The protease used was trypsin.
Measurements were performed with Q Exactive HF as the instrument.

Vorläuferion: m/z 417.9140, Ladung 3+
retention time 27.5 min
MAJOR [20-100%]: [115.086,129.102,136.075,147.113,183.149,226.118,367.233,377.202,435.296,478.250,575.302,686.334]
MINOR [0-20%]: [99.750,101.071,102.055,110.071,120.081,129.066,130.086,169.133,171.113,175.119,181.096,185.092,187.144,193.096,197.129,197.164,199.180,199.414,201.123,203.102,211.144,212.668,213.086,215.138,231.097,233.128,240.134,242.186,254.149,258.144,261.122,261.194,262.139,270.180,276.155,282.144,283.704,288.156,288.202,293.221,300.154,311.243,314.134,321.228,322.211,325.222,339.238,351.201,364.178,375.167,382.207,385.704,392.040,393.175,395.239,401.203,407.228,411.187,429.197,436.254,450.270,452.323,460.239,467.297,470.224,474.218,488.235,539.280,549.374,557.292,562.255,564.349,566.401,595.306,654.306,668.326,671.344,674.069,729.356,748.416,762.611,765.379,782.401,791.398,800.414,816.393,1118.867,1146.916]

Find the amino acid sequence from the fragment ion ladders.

Precursor (3+) at m/z 417.9140: neutral mass 1250.720 Da.

We read the y series from the C-terminus, starting from water plus a proton (19.018):
y1 147.113: +128.095 = K
y2 276.155: +129.042 = E
y3 377.202: +101.047 = T
y4 478.250: +101.048 = T
y5 575.302: +97.052 = P
y7 800.414: +225.112 = perhaps P + Q (order unknown)
Last y ion to MH+: 451.31 = a stretch of undetermined residues

b series, N-terminal end first, starting from the mass of a proton (1.007):
b2 242.186: +241.179 = perhaps K + L/I (order unknown)
b3 339.238: +97.052 = P
b4 452.323: +113.085 = L/I
b5 549.374: +97.051 = P

The complement of y 575.302 lies 128.06 from b 549.374: Q

Sequence with mass gaps: <241.179>PLPQPTTEK. L is written for L/I.

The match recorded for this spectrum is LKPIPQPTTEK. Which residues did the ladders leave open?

LK accounts for the 241.179 gap (calc. 241.179).
Total: 1250.723 Da calculated, 1250.720 Da from the precursor.

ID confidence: 0.99
What each peak is:
101.071: Q immonium
102.055: E immonium
129.102: y1-H2O
130.086: y1-NH3
147.113: y1
242.186: b2
258.144: y2-H2O
276.155: y2
282.144: internal PTT-H2O
288.156: y5++
300.154: internal PTT
311.243: a3
321.228: b3-H2O
322.211: b3-NH3
339.238: b3
377.202: y3
429.197: internal PTTE
435.296: b4-NH3
436.254: internal PIPQ
452.323: b4
460.239: y4-H2O
478.250: y4
549.374: b5
557.292: y5-H2O
575.302: y5
654.306: internal PQPTTE
686.334: y6-NH3
782.401: y7-H2O
800.414: y7